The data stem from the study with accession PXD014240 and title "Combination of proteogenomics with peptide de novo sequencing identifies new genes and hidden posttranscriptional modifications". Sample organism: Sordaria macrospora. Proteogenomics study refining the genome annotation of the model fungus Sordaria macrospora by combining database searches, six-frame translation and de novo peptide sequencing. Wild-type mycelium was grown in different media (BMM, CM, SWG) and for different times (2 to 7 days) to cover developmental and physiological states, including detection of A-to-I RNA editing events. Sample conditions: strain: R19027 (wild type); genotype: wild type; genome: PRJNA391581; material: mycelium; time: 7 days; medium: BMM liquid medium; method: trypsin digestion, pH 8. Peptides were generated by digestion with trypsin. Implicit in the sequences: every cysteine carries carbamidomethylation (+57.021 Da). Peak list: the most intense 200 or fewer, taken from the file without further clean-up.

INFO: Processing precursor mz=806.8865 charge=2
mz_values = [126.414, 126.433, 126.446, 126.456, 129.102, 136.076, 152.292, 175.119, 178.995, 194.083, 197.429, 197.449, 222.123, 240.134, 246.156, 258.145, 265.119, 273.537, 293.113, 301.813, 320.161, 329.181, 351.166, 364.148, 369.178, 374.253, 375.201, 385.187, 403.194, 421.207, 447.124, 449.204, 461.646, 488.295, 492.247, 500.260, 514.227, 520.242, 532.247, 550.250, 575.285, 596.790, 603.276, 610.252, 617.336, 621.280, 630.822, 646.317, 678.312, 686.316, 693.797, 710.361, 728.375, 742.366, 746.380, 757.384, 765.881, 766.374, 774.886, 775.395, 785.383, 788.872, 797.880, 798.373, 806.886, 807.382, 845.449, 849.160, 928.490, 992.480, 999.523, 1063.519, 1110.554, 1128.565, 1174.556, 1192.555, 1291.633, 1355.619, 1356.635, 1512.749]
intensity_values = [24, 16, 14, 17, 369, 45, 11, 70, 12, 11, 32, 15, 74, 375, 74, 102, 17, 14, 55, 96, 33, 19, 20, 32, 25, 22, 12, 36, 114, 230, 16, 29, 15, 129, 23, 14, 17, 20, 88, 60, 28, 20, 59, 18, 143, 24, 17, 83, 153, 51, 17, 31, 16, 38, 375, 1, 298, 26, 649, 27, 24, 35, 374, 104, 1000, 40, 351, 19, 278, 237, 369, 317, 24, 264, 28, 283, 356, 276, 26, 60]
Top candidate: EKYEAM[Oxidation]VEENKAR (confident, 99%)
Chemical formula: C67H109N19O25S
Calculated mass: 1611.7563 Da
Explained intensity: 81%
Bonds covered: 12 of 12
Organism: Sordaria macrospora
Order not shown by the fragments: none
Peak identities: 806.886 = prec++, 774.886 = prec-CH4SO++, 240.134 = b2-H2O+, 746.380 = y6+, 797.880 = prec-H2O++, 999.523 = y9-CH4SO+, 1291.633 = y11-CH4SO+, 845.449 = y7+, 1063.519 = y9+, 1192.555 = y10+, 928.490 = y8-CH4SO+, 1355.619 = y11+, 1128.565 = y10-CH4SO+, 992.480 = y8+, 421.207 = b3+, 678.312 = y11++, 617.336 = y5+, 488.295 = y4+, 403.194 = b3-H2O+, 258.145 = b2+, 532.247 = b4-H2O+, 646.317 = y11-CH4SO++, 246.156 = y2+, 175.119 = y1+, 550.250 = b4+, 603.276 = b5-H2O+, 293.113 = int(YE), 136.076 = imm Y, 807.382 = prec++ M+1, 742.366 = y12++, 364.148 = int(YEA), 710.361 = y12-CH4SO++, 1174.556 = y10-H2O+, 621.280 = b5+, 492.247 = int(KYEA), 374.253 = y3+, 596.790 = y10++, 265.119 = int(YE-CO), 728.375 = y6-H2O+